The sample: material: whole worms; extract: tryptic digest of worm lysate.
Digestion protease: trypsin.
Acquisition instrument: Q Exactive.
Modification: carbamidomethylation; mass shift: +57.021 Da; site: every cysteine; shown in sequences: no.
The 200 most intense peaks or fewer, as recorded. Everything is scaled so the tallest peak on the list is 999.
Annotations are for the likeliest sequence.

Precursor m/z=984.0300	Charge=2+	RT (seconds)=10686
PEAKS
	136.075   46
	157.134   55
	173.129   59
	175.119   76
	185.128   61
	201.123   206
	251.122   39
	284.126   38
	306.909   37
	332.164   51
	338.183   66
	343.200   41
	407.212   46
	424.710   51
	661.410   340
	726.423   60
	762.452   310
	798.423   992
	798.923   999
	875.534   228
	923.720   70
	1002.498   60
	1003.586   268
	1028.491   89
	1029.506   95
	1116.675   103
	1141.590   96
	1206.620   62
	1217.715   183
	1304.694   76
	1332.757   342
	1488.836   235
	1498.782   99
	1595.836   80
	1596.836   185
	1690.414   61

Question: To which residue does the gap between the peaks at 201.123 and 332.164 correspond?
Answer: That is a gap of 131.041, so it matches methionine (M) (residue mass 131.040).

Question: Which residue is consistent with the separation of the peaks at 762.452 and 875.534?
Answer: That is a gap of 113.082, so it matches leucine or isoleucine (L/I) (residue mass 113.084).

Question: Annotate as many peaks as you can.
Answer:
- 175.119: y1 +R
- 338.183: y2 +Y
- 661.410: y5 +PLL
- 762.452: y6 +T
- 875.534: y7 +L
- 1003.586: y8 +Q
- 1116.675: y9 +L
- 1217.715: y10 +T
- 1332.757: y11 +D
- 1488.836: y13 +GV
- 201.123: b2 +TV
- 332.164: b3 +M
- 1498.782: b14-H2O
- 173.129: a2
- 343.200: int(TLQ)
- 136.075: imm. Y

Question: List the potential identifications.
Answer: TVMFGVDTLQLTPLLYR
Confidence: 0.90